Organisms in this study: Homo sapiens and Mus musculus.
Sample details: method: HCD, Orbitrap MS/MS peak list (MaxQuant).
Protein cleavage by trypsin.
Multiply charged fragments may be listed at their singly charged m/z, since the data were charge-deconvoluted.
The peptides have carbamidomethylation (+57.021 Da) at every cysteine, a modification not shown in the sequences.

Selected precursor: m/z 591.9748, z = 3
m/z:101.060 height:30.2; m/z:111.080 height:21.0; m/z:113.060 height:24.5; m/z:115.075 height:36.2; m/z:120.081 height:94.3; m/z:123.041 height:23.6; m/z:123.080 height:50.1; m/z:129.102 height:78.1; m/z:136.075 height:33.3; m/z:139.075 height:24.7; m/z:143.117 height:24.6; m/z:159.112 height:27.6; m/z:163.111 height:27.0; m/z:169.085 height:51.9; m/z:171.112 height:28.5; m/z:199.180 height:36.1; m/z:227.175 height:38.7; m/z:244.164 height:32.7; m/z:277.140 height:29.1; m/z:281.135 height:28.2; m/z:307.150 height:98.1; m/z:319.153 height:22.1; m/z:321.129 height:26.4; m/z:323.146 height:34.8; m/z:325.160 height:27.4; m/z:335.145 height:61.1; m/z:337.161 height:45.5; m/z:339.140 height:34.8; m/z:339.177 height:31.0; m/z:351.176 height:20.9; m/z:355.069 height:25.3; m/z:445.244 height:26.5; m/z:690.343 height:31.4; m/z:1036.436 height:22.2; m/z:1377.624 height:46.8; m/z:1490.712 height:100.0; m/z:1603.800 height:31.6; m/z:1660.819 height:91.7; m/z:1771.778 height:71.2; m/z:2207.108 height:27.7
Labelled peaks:
mz,ion
244.164,y2 +PK
1036.436,y8
1377.624,y11 +DLL
1490.712,y12 +L
1603.800,y13 +I
1660.819,y14 +G
171.112,b2 +LG
129.102,y1-H2O
143.117,a2
Possible identities:
1) LGILDLLDEECKMPK (prob. 0.90)
Calculated monoisotopic mass: 1772.9052 Da
Precursor error: -1.5 ppm
Intensity explained: 28%
Backbone bonds with an ion: 6 of 14